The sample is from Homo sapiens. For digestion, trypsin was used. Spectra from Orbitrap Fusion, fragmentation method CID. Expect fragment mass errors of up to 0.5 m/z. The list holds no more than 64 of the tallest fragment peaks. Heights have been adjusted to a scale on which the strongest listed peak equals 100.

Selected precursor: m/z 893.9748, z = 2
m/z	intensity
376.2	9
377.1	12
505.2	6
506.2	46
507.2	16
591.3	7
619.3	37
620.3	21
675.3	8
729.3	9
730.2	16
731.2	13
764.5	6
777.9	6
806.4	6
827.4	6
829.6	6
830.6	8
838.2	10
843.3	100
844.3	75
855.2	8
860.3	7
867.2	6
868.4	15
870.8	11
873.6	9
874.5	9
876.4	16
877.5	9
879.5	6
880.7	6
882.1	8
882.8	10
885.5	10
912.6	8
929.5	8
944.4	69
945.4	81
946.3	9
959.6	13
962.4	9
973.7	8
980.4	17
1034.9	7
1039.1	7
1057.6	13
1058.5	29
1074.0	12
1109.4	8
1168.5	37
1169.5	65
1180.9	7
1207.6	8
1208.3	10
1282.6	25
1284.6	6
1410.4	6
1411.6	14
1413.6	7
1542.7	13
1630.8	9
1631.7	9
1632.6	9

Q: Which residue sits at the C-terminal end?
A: Arginine (R).

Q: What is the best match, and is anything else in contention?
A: (+229.16)-FELPLDIPEEEAR
ID confidence: near certain, 99%

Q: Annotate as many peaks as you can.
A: 377.1 b1, 506.2 b2, 507.2 b2 isotope, 591.3 a3, 619.3 b3, 730.2 y6, 829.6 b5, 843.3 y7, 944.4 b6, 1057.6 b7, 1168.5 y10

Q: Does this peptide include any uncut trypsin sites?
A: None.

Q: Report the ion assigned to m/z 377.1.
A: The peak at m/z 377.1 comes from b1, that is, the first residue (F), charge 1+.